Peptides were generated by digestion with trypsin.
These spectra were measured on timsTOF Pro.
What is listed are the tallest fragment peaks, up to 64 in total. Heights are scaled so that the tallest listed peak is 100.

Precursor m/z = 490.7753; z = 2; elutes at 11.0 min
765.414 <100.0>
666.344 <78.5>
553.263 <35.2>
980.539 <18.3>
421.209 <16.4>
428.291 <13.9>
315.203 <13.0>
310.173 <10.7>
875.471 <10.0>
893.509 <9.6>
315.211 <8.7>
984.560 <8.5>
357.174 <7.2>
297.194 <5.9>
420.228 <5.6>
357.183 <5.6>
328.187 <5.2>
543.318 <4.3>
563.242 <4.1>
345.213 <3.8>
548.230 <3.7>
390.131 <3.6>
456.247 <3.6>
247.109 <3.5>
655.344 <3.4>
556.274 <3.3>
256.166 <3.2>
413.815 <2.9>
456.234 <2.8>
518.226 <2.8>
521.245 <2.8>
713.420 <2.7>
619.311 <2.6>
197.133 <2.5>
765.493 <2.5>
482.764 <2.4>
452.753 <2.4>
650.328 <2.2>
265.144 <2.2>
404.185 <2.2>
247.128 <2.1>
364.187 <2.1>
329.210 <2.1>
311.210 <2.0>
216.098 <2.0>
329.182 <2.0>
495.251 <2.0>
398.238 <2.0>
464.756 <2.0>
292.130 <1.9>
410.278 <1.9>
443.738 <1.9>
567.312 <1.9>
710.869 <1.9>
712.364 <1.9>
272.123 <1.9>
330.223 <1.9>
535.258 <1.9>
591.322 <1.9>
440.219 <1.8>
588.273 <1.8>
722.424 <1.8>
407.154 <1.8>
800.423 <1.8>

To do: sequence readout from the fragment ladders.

The precursor at m/z 490.7753, charge 2+, has a neutral mass of 979.536 Da.

The y-ion series, read from the C-terminus, with a start of 19.018 (water plus a proton):
y2 310.173: +291.155 = tentatively K + Y, order unknown
y4 553.263: +243.090 = tentatively D + Q, or E + N, or G + W, order unknown
y5 666.344: +113.081 = L/I
y6 765.414: +99.070 = V
y7 893.509: +128.095 = K
From the final y ion to the full peptide (MH+): 87.03 = S

b series | from N-terminus | start H+ (1.007):
b 315.203: +314.196 = a gap, left open
b 428.291: +113.088 = L/I
b 543.318: +115.027 = D
Subtract the last b ion from the whole peptide (MH+, less water): 419.21 = a gap, left open

Given the precursor mass, the b ion at 543.318 and the y ion at 310.173 break bonds that are 128.06 apart: Q

So far the sequence reads SKVLDQ[291.155], with masses in place of the unread parts. L = Leu or Ile.

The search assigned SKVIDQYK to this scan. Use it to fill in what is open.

291.155 = YK (calculated 291.158)
Total: 979.534 Da calculated, 979.536 Da from the precursor.

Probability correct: 99%
Labelled peaks: 310.173: y2+, 553.263: y4+, 666.344: y5+, 765.414: y6+, 893.509: y7+, 315.203: b3+, 428.291: b4+, 543.318: b5+, 420.228: y3-H2O+, 421.209: y3-NH3+, 535.258: y4-H2O+, 297.194: b3-H2O+, 410.278: b4-H2O+, 980.539: precursor+, 292.130: internal QY, 328.187: internal VID, 407.154: internal DQY, 456.247: internal VIDQ